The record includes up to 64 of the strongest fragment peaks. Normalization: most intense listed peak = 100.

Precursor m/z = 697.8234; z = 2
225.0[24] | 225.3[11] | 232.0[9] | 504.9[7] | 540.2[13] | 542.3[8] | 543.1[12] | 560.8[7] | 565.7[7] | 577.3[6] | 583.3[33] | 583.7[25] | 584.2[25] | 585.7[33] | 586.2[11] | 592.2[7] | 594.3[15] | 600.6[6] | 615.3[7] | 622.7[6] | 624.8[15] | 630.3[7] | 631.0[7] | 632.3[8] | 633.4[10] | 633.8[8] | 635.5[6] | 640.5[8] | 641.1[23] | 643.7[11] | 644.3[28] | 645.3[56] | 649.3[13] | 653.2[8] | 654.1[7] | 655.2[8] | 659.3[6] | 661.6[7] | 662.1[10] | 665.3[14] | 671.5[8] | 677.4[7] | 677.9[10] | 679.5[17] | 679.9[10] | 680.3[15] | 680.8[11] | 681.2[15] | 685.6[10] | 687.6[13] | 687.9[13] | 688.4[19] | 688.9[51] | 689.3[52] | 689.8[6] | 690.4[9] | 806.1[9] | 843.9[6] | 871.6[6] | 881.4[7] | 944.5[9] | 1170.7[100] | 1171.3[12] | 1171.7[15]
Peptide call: SHPETMATTTYR
Match confidence: confident
Mods: none
Molecular formula: C58H91N17O21S
Monoisotopic mass: 1393.6296 Da
Error: +1.9 ppm
Matched intensity: 34%
Bond coverage: 4 of 11
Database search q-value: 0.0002
Neutral mass: 1393.632 Da
Stretches of unproven order: S1-H2, P3-E4, T5-A7, T9-R12
Peak annotations: y4 (540.2); y5 (641.1); y8 (944.5); y10 (1170.7); y10++ (585.7); b2 (225.0); y11-H2O++ (645.3); b6-H2O (665.3); a6 (655.2); precursor-H2O++ (688.9)

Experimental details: Organism: Arabidopsis thaliana. Experimental condition: strain: Col-0; material: seedlings; time: 12 days growth; extract: Strep-Tactin affinity purification of TST-AGO1 complexes. Proteins were cut into peptides with trypsin. These are CID spectra acquired on Orbitrap Fusion. MS2 resolution: low (0.5 m/z tolerance).